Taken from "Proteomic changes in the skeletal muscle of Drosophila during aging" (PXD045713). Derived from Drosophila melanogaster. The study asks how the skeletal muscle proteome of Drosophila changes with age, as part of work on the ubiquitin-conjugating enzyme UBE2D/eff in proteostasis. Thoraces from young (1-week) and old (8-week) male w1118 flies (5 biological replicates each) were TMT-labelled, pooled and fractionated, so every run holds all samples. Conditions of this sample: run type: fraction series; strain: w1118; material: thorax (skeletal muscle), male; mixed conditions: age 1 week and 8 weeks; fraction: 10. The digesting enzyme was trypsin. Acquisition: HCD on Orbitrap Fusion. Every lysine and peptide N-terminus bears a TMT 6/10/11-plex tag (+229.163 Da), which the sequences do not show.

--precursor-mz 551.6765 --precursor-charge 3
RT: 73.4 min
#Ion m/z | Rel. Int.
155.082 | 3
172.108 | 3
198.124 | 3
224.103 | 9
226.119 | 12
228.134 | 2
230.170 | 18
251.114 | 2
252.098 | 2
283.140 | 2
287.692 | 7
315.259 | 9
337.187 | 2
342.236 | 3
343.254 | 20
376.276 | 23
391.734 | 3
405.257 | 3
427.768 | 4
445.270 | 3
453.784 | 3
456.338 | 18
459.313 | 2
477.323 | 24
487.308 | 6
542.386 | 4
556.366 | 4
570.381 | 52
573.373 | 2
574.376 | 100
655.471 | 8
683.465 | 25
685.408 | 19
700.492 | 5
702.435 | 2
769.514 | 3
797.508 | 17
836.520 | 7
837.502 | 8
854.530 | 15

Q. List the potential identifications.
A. IINLNGPQPTK
Certainty: confident

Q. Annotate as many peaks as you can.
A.
- y3, 574.376
- b3, 570.381
- b4, 683.465
- y2, 477.323
- y1, 376.276
- b1, 343.254
- y4-NH3, 685.408
- whole tag, 230.170
- b2, 456.338
- b5, 797.508
- b6, 854.530
- int PQ, 226.119
- a1, 315.259
- b6-NH3, 837.502
- a4, 655.471
- b6-H2O, 836.520
- y3²⁺, 287.692
- y3-H2O, 556.366
- a3, 542.386
- int GP, 155.082
- int PQ-CO, 198.124
- y5-NH3²⁺, 391.734
- a5, 769.514
- y4, 702.435
- int GPQ, 283.140
- y2-H2O, 459.313
- int IN, 228.134

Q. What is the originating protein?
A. Phospholipid-transporting ATPase (ATP8A, B7YZF8), residues 218 to 228 (not unique: other genes encoding it, 1).

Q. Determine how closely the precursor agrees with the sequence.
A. m/z (calc) = 551.6748; error = +3.0 ppm.